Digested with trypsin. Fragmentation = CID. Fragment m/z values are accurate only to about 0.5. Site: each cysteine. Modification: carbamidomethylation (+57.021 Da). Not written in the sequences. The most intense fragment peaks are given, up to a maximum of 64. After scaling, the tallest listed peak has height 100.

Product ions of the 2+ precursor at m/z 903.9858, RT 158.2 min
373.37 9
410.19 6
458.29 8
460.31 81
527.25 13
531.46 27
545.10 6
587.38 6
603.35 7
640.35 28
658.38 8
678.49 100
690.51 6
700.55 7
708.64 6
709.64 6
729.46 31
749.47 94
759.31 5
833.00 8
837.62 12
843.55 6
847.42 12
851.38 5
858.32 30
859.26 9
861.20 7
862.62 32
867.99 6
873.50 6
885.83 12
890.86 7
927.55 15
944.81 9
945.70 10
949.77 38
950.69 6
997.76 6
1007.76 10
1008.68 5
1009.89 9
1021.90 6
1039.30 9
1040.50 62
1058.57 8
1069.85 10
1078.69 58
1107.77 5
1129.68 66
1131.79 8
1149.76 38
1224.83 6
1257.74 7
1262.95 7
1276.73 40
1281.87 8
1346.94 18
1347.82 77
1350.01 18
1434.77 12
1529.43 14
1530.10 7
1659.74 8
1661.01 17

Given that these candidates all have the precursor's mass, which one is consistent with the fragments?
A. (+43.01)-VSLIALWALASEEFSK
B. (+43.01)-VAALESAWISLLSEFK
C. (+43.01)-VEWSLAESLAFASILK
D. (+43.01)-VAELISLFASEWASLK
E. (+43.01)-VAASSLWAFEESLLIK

(+43.01)-VEWSLAESLAFASILK, listed as C. Matched b and y ions by option: 4 for A, 3 for B, 24 for C, 2 for D and 4 for E.

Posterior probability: 90%
Annotation:
* 373.37 = y3
* 458.29 = b3
* 460.31 = y4
* 527.25 = b4-H2O
* 531.46 = y5
* 640.35 = b5-H2O
* 658.38 = b5
* 678.49 = y6
* 729.46 = b6
* 749.47 = y7
* 833.00 = y15++
* 858.32 = b7
* 859.26 = b7 13C
* 862.62 = y8
* 927.55 = b8-H2O
* 945.70 = b8
* 949.77 = y9
* 950.69 = y9 13C
* 1058.57 = b9
* 1078.69 = y10
* 1129.68 = b10
* 1131.79 = y11-H2O
* 1149.76 = y11
* 1262.95 = y12
* 1276.73 = b11
* 1347.82 = b12
* 1350.01 = y13
* 1434.77 = b13
* 1661.01 = b15